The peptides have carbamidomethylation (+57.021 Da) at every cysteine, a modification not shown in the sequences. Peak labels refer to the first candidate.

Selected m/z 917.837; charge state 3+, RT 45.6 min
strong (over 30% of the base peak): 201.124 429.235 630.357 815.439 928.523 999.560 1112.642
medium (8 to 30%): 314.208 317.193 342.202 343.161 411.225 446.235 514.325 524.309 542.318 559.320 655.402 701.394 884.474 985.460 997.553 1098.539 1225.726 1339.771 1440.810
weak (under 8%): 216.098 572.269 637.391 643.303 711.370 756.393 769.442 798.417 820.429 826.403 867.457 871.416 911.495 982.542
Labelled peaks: y3 317.193, y4 446.235, y5 559.320, y6 630.357, y7 701.394, y8 815.439, y9 928.523, y10 999.560, y11 1112.642, y12 1225.726, y13 1339.771, y14 1440.810, b2 201.124, b3 314.208, b4 429.235, b5 542.318, b6 655.402, b7 769.442, b8 884.474, b9 997.553, y8-NH3 798.417, y9-NH3 911.495, b4-H2O 411.225, b5-H2O 524.309, b6-H2O 637.391, a5 514.325, internal-TN 216.098, internal-ILD 342.202, internal-IND 343.161
Shortlist:
#1 SILDIINDIADQTNLLALNAAIEAAR | high
Elemental formula: C119H203N33O41; Matched intensity: 90%; Bond coverage: 20 of 25; Order taken from the database: S1-I2, A10-Q12, A24-R26

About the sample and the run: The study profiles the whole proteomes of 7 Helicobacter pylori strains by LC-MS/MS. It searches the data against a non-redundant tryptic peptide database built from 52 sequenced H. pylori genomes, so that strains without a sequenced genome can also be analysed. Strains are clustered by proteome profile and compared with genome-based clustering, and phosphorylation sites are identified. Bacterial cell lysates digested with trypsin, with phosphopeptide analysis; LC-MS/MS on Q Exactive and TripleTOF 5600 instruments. The digestion used trypsin.